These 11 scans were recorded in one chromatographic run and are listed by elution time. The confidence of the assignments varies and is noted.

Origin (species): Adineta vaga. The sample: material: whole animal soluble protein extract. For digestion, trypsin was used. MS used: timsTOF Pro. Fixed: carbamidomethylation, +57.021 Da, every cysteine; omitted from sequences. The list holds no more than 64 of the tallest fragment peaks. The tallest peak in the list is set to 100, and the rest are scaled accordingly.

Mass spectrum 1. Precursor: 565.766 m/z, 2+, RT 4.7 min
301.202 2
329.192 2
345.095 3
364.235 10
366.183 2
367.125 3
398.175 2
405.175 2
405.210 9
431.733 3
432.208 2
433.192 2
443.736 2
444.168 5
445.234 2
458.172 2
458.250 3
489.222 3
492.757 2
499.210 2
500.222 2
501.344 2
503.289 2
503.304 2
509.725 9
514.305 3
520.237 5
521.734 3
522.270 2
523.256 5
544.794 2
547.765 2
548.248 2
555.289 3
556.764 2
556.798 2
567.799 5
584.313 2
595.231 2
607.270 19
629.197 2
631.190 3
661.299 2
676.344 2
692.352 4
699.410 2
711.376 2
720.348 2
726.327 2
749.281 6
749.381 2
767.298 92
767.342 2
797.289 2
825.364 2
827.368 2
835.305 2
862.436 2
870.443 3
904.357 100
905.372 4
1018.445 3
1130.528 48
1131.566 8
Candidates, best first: {"LLHCSDETR": 0.99}
Theoretical neutral mass: 1129.5186 Da
What each peak is: 904.357 = y7; 767.298 = y6; 1130.528 = parent; 607.270 = y5; 364.235 = b3; 405.210 = y3; 749.281 = y6-H2O; 520.237 = y4; 444.168 = y7-NH3^2+; 500.222 = y8-H2O^2+; 556.764 = parent-H2O^2+; 726.327 = b6

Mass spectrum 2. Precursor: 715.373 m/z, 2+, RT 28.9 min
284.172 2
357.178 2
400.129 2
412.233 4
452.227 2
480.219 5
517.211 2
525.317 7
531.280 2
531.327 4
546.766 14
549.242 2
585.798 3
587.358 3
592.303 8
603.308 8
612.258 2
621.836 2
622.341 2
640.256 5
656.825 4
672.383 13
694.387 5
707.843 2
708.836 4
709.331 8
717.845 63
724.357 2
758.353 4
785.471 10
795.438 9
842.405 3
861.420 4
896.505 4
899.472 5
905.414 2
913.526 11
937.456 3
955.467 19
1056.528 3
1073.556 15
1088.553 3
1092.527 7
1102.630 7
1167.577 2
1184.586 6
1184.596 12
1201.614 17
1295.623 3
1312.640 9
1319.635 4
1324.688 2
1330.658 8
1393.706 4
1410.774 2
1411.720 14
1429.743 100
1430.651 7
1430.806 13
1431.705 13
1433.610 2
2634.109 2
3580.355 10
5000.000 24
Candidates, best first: {"VEQCQLFLQHK": 0.99}
Theoretical neutral mass: 1428.7184 Da
What each peak is: 1201.614 = y9; 1073.556 = y8; 672.383 = y5; 913.526 = y7; 785.471 = y6; 1312.640 = y10-H2O; 1330.658 = y10; 525.317 = y4; 1184.586 = y9-NH3; 896.505 = y7-NH3; 758.353 = b6; 656.825 = y10-H2O^2+; 412.233 = y3; 1056.528 = y8-NH3; 284.172 = y2; 517.211 = b4; 357.178 = b3; 905.414 = b7

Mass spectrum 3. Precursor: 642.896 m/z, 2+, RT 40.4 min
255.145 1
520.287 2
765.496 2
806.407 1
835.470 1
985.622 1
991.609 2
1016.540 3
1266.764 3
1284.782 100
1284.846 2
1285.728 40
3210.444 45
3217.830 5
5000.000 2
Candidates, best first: {"YISRPLVALPR": 0.60, "something else": 0.40}
What each peak is: 1284.782 = parent; 765.496 = y7; 991.609 = y9-NH3; 520.287 = b4; 255.145 = y2-NH3

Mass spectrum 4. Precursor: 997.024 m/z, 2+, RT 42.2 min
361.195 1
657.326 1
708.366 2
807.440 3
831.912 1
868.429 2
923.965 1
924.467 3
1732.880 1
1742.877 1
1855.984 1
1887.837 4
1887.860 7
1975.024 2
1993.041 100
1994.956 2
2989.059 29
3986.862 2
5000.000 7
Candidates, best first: {"HLQLTDVSGQKEYYAIK": 0.90}
Theoretical neutral mass: 1992.0316 Da
What each peak is: 1993.041 = parent; 807.440 = b7; 708.366 = b6; 1742.877 = y15; 361.195 = b3-H2O; 831.912 = b14^2+; 1855.984 = y16; 923.965 = b16^2+

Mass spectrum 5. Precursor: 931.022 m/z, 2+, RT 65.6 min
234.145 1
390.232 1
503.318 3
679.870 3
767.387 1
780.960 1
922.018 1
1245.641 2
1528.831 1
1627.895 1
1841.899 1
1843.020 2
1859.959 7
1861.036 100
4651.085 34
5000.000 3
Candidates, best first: {"WNYSITRPNLIIGVSK": 0.90}
Theoretical neutral mass: 1860.0258 Da
What each peak is: 1861.036 = parent; 679.870 = b11^2+; 503.318 = y5; 1245.641 = b10; 390.232 = y4; 922.018 = parent-H2O^2+; 1627.895 = b14; 234.145 = y2; 1528.831 = b13; 780.960 = y14^2+

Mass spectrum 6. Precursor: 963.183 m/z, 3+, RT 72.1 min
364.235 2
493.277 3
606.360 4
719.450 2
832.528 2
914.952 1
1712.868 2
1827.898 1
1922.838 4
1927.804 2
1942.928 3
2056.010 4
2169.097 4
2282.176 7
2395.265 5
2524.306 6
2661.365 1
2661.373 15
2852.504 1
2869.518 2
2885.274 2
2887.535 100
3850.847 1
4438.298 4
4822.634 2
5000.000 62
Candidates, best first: {"LIHEIILLDDASVDREYLHEPLQR": 0.90}
Theoretical neutral mass: 2886.5240 Da
What each peak is: 2887.535 = parent; 2282.176 = y19; 2524.306 = y21; 2395.265 = y20; 2056.010 = y17; 2169.097 = y18; 606.360 = b5; 493.277 = b4; 1942.928 = y16; 1712.868 = y14; 364.235 = b3; 832.528 = b7; 719.450 = b6; 2661.365 = y22; 1827.898 = y15

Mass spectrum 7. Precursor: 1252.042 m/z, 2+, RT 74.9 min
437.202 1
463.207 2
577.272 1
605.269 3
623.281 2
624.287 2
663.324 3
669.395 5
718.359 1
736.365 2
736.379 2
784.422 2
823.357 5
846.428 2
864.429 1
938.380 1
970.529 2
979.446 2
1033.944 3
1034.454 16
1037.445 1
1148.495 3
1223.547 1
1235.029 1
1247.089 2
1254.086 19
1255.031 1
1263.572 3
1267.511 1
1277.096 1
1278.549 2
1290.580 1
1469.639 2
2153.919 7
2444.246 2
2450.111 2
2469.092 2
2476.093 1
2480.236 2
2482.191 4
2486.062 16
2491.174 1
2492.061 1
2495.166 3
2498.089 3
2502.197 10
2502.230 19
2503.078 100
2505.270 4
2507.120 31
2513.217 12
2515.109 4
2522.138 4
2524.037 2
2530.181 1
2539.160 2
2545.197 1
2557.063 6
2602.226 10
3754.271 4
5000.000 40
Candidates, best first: {"SYVSWLQDNDFNPNCSLCQR": 0.90}
Theoretical neutral mass: 2502.0692 Da
What each peak is: 2503.078 = parent; 1034.454 = y8; 2153.919 = y17; 823.357 = y6; 1148.495 = y9; 663.324 = y5; 1033.944 = y16^2+; 605.269 = b5-H2O; 1469.639 = b12; 463.207 = y3; 846.428 = b7-H2O; 979.446 = b8; 1278.549 = y10-NH3; 736.365 = b6; 623.281 = b5; 718.359 = b6-H2O; 864.429 = b7; 437.202 = b4

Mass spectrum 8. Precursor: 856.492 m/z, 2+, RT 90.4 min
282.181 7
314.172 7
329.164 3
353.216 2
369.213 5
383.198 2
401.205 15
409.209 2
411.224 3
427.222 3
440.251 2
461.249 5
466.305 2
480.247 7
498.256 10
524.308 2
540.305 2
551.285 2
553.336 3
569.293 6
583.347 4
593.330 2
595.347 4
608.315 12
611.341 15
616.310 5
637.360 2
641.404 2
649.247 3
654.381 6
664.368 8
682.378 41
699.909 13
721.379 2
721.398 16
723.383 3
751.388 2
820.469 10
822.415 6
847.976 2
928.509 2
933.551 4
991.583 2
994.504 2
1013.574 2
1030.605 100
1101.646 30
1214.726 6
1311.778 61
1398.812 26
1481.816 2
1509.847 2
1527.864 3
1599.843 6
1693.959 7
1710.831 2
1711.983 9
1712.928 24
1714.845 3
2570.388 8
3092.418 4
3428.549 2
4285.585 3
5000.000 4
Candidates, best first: {"ALESPLAPIVIFATNR": 0.99}
Theoretical neutral mass: 1710.9669 Da
What each peak is: 1030.605 = y9; 1311.778 = y12; 682.378 = b7; 1101.646 = y10; 1398.812 = y13; 721.398 = y6; 401.205 = b4; 611.341 = b6; 699.909 = y13^2+; 608.315 = y5; 498.256 = b5; 820.469 = y7; 1711.983 = parent; 664.368 = b7-H2O; 480.247 = b5-H2O; 314.172 = b3; 282.181 = internal PLA; 654.381 = a7; 1214.726 = y11; 461.249 = y4; 369.213 = internal SPLA; 933.551 = y8; 583.347 = a6; 1527.864 = y14; 427.222 = internal LESP; 847.976 = parent-NH3^2+; 1509.847 = y14-H2O; 593.330 = b6-H2O; 991.583 = b10; 641.404 = internal PIVIFA; 1013.574 = y9-NH3

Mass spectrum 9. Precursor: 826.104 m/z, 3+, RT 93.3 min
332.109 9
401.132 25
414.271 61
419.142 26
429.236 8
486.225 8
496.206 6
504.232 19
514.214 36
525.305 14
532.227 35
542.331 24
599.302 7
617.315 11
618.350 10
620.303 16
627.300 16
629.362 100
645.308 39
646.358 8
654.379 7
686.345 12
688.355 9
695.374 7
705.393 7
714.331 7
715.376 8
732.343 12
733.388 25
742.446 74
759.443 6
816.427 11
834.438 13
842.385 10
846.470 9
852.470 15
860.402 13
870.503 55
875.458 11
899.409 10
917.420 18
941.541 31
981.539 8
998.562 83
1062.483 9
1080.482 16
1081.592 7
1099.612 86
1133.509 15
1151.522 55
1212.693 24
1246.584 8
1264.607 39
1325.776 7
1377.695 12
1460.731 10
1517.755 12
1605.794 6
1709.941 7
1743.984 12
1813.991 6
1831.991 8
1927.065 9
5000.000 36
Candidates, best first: {"TDDSILSQGYALLTGAQLSQPVAK": 0.99}
Theoretical neutral mass: 2475.2857 Da
What each peak is: 629.362 = y6; 1099.612 = y11; 998.562 = y10; 742.446 = y7; 414.271 = y4; 1151.522 = b11; 870.503 = y8; 645.308 = b6; 1264.607 = b12; 514.214 = b5-H2O; 532.227 = b5; 941.541 = y9; 419.142 = b4; 401.132 = b4-H2O; 1212.693 = y12; 542.331 = y5; 504.232 = a5; 917.420 = b9; 627.300 = b6-H2O; 1080.482 = b10; 1133.509 = b11-H2O; 525.305 = y5-NH3; 860.402 = b8; 1517.755 = b15-H2O; 732.343 = b7; 1377.695 = b13; 617.315 = a6; 899.409 = b9-H2O; 842.385 = b8-H2O; 1460.731 = b14-H2O; 332.109 = b3; 1062.483 = b10-H2O; 1927.065 = y19-H2O; 981.539 = y10-NH3; 1246.584 = b12-H2O; 1831.991 = y18; 429.236 = internal DSIL; 714.331 = b7-H2O; 1081.592 = y11-H2O; 1325.776 = y13; 1813.991 = y18-H2O

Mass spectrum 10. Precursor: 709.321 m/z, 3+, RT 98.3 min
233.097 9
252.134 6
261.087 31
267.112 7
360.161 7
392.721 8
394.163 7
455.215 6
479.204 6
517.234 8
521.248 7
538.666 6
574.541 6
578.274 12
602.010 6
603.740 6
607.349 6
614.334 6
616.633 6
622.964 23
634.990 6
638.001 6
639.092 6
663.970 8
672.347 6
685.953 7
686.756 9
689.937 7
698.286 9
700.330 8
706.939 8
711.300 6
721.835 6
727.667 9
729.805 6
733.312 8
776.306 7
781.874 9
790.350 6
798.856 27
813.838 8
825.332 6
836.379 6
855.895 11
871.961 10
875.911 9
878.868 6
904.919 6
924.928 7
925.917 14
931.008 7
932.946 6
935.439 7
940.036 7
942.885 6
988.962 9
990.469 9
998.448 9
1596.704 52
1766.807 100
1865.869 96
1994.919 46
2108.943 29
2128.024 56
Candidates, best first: {"MEVGIEDCLHIEFEYNK": 0.85, "something else": 0.15}
Theoretical neutral mass: 2124.9496 Da
What each peak is: 1766.807 = y14; 1865.869 = y15; 1596.704 = y12; 1994.919 = y16; 261.087 = b2; 798.856 = y12^2+; 988.962 = y16-H2O^2+; 233.097 = a2; 700.330 = y5; 360.161 = b3; 924.928 = y15-NH3^2+

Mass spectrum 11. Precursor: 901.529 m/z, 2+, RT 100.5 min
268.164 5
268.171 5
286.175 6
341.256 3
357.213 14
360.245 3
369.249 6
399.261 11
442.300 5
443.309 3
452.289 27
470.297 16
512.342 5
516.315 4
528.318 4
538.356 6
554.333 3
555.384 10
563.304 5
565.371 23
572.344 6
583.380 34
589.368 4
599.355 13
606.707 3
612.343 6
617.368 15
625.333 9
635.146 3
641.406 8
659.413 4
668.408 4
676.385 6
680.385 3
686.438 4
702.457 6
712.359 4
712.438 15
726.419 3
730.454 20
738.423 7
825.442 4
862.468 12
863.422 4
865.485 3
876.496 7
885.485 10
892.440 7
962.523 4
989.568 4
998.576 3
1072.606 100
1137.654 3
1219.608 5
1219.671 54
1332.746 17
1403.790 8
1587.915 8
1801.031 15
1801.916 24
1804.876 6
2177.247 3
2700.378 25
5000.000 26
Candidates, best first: {"LTLAALFPLWLDISTK": 0.90, "LTALALFPLWLDISTK": 0.10}
The order of two neighbouring residues is in doubt.
Theoretical neutral mass: 1801.0390 Da
What each peak is (first sequence): 1072.606 = y9; 1219.671 = y10; 583.380 = b6; 452.289 = b5-H2O; 565.371 = b6-H2O; 730.454 = b7; 1332.746 = y11; 470.297 = b5; 712.438 = b7-H2O; 357.213 = internal TLAA; 862.468 = y7; 399.261 = b4; 555.384 = a6; 625.333 = internal PLWLD; 1587.915 = y14; 1403.790 = y12; 738.423 = internal PLWLDI; 286.175 = internal TLA; 702.457 = a7; 369.249 = internal LAAL; 676.385 = y6; 442.300 = a5; 563.304 = y5; 268.164 = internal TLA-H2O